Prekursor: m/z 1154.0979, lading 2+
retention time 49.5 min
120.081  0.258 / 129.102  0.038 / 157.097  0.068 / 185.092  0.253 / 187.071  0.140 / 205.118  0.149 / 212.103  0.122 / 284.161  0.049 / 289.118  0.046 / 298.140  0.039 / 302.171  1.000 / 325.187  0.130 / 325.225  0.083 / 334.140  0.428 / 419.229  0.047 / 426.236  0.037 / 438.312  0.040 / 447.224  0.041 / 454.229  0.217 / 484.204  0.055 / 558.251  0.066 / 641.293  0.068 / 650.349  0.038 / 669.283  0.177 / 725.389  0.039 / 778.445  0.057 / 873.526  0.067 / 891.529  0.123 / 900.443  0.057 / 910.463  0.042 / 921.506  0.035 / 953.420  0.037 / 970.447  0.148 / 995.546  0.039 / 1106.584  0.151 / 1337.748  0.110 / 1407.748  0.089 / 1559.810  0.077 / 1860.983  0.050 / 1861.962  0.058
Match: GEFLPNLEPVKIPEAGEGQPSV
How sure: strong
Modified residues: none | Elemental formula: C104H163N25O34 | Calculated monoisotopic mass: 2306.1794 Da | Precursor mass error: +0.8 ppm | Matched intensity: 77% | Bonds covered: 7 of 21 | Measured neutral mass: 2306.181 Da
Peaks accounted for: 120.081 immonium F, 157.097 PS-28 internal, 185.092 PS internal, 187.071 b2, 205.118 y2, 212.103 PN internal, 284.161 y3-18, 298.140 PEA internal, 302.171 y3, 325.187 LPN internal, 325.225 PVK internal, 334.140 b3, 419.229 a4, 447.224 b4, 454.229 PNLE internal, 484.204 PEAGE internal, 641.293 b6-17, 650.349 PNLEPV internal, 900.443 b8, 953.420 y10-17, 970.447 y10, 1337.748 b12, 1407.748 y14, 1860.983 y18

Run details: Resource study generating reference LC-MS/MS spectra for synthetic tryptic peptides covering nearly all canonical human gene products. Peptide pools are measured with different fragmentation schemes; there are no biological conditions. Precursors were fragmented using HCD. Material: synthetic peptides.